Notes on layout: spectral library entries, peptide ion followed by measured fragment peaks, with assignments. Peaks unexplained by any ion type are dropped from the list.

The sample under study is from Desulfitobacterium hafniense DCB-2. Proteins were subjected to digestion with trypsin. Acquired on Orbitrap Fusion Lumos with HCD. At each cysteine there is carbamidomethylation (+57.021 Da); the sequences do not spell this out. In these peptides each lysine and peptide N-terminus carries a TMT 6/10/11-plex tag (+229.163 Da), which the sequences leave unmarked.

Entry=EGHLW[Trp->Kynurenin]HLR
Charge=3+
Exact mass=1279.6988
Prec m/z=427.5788
110.072 (88%) = H immonium
112.088 (2%) = R-NH3 immonium
158.094 (7%) = y1-NH3
167.094 (8%) = internal-GH-CO
175.121 (53%) = y1
195.090 (6%) = internal-GH
213.137 (5%) = y3²⁺
223.158 (15%) = internal-HL-CO
230.173 (17%) = cleaved tag
251.153 (18%) = internal-HL
271.179 (8%) = y2-NH3
277.153 (20%) = b3²⁺
288.206 (25%) = y2
328.144 (14%) = internal-W[Trp->Kynurenin]H
331.222 (14%) = a1
359.217 (37%) = b1
388.244 (13%) = a2
408.240 (18%) = y3-NH3
416.239 (100%) = b2
425.266 (57%) = y3
441.229 (10%) = internal-HLW[Trp->Kynurenin]
525.304 (65%) = a3
553.299 (72%) = b3
597.332 (3%) = y4-H2O
598.315 (30%) = y4-NH3
615.342 (40%) = y4
638.389 (4%) = a4
666.385 (5%) = b4
728.427 (18%) = y5
856.460 (4%) = b5
$$$$
Conf.: 0.90